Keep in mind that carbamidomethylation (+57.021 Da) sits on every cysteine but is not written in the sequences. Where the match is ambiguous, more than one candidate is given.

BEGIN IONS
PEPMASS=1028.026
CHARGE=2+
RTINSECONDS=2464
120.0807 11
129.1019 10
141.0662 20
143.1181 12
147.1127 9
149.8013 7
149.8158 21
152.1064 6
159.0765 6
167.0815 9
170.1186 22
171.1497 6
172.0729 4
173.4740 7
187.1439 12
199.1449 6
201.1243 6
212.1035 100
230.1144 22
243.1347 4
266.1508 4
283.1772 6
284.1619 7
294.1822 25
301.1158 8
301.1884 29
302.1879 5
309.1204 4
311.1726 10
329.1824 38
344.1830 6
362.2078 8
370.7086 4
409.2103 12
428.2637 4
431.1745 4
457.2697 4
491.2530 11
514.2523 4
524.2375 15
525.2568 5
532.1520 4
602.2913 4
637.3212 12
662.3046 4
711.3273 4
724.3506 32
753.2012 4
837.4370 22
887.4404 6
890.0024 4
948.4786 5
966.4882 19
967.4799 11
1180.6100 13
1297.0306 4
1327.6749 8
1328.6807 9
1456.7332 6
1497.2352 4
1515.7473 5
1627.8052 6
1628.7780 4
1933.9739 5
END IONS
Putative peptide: GTAVVNGEFK[hydroxyisobutyryl]ELSLDDFK
ID confidence: fairly confident
Explained intensity: 72%
Bond coverage: 15 of 17
Neutral mass: 2054.037 Da
Order taken from the database: G1-T2, N6-G7
Annotation:
212.10  b3-18
329.18  b4
724.35  y6
301.19  a4
294.18  y2
837.44  y7
230.11  b3
141.07  b2-18
966.49  y8
524.24  y4
1180.61  y9
409.21  y3
637.32  y5
491.25  EFK[hydroxyisobutyryl] internal
120.08  F immonium
129.10  y1-18
311.17  b4-18
147.11  y1
1328.68  y10 13C
1327.67  y10
362.21  FK[hydroxyisobutyryl] internal
301.12  NGE internal
159.08  b2
201.12  LS internal
1627.81  y13
171.15  VV-28 internal
344.18  K[hydroxyisobutyryl]E internal
1456.73  y11
199.14  VV internal
948.48  y8-18
711.33  b8-17
243.13  EL internal
457.27  K[hydroxyisobutyryl]EL internal
172.07  NG internal

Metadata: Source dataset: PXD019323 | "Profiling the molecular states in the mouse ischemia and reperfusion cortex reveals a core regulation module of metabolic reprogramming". The material is from Mus musculus. Cleaved with trypsin. MS/MS on Q Exactive Plus, fragmentation by HCD.